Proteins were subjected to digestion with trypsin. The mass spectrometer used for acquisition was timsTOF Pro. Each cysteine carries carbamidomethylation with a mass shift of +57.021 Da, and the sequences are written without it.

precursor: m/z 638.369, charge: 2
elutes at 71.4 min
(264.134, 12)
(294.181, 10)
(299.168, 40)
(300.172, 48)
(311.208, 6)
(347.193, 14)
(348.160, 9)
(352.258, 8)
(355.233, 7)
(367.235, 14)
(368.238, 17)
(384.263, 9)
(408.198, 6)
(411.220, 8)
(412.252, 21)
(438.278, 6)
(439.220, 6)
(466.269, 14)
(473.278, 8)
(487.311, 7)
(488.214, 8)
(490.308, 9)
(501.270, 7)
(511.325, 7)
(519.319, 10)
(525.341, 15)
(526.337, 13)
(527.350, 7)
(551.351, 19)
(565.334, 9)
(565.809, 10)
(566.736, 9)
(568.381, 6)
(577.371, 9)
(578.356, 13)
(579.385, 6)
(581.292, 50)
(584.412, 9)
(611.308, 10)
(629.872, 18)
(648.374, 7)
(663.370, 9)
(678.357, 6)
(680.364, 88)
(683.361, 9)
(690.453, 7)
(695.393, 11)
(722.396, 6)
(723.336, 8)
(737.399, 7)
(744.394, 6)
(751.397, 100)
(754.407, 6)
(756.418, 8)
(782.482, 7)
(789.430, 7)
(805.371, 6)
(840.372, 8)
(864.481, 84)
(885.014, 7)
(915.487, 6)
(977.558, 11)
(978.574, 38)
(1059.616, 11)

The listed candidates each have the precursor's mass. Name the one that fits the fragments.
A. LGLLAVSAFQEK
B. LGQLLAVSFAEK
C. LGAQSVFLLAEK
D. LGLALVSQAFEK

LGQLLAVSFAEK, listed as B. The b and y ions that match come to 0 for A, 10 for B, 1 for C and 2 for D.

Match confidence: 99%
Peaks accounted for:
b3 299.168
y3 347.193
internal QLL 355.233
a4 384.263
b4 412.252
b5 525.341
b6-H2O 578.356
y5 581.292
y6 680.364
y7 751.397
b8 782.482
y8 864.481
y9 977.558